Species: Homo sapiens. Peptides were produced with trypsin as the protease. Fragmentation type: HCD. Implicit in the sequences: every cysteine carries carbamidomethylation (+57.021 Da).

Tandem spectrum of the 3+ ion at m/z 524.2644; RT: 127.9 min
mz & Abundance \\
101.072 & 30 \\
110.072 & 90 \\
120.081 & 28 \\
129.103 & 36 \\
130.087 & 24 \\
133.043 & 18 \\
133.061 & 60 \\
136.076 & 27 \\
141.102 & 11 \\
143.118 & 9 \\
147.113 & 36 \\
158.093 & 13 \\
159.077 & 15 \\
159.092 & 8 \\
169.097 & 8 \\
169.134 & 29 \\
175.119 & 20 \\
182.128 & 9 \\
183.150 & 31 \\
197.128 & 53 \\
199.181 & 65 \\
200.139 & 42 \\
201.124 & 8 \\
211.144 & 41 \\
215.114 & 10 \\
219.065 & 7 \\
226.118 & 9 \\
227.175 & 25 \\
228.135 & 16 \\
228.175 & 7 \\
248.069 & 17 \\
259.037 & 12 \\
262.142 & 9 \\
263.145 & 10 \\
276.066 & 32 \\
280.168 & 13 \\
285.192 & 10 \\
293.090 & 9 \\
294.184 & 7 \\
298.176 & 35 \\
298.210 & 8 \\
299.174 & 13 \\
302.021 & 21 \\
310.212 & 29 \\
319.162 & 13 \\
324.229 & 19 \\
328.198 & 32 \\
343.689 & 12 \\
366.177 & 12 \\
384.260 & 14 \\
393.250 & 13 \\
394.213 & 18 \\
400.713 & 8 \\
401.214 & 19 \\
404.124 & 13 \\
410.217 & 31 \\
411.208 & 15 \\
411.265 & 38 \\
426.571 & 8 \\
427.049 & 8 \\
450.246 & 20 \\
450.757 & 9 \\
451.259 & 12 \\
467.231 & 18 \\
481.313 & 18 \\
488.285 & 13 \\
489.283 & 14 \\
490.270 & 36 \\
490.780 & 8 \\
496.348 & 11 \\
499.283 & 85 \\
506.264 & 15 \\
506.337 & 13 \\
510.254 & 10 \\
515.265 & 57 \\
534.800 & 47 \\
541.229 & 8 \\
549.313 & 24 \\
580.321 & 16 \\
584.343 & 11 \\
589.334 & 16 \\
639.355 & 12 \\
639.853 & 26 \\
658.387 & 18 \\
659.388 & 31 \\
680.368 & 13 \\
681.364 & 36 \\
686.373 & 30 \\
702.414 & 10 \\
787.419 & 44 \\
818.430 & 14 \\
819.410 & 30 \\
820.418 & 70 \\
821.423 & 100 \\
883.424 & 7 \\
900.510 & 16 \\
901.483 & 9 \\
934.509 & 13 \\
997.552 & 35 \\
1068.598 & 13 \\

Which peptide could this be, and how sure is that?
{"DCQVAPLTHVFQR": "near certain"}

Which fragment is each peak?
101.072,Q immonium
110.072,H immonium
120.081,F immonium
133.043,C(cam) immonium
158.093,y1-NH3
175.119,y1
248.069,a2
276.066,b2
299.174,int QVA
343.689,y5^2
394.213,y6^2
404.124,b3
450.246,y3
450.757,y7^2
490.270,y8-H2O^2
499.283,y8^2
534.800,y9^2
549.313,y4
584.343,y10^2
639.355,y11-H2O^2
639.853,y11-NH3^2
686.373,y5
787.419,y6
900.510,y7
997.552,y8
1068.598,y9